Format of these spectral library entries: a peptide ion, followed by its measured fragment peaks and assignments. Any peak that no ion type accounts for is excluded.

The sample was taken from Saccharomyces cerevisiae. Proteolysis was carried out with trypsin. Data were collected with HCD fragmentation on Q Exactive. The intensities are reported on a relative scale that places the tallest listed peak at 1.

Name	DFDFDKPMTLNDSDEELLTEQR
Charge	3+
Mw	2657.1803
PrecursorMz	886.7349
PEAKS
230.076  0.065 <int. ND>
235.107  0.824 <a2>
263.102  0.308 <b2>
303.176  0.344 <y2>
378.128  0.500 <b3>
432.218  0.229 <y3>
533.266  1.000 <y4>
640.219  0.067 <b5>
646.349  0.835 <y5>
759.435  0.572 <y6>
888.475  0.325 <y7>
1017.525  0.250 <y8>
1132.538  0.263 <y9>
1210.543  0.146 <b10>
1219.583  0.201 <y10>
1334.604  0.249 <y11>
1448.652  0.164 <y12>
END
Probability: 0.99

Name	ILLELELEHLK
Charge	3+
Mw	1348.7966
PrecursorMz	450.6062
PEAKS
102.055  0.113 <immonium E>
199.180  1.000 <a2>
215.139  0.542 <int. LE-28>
227.175  0.387 <b2>
243.133  0.494 <int. LE>
639.383  0.166 <y5>
768.425  0.139 <y6>
881.508  0.339 <y7>
1010.549  0.341 <y8>
END
Probability: 0.99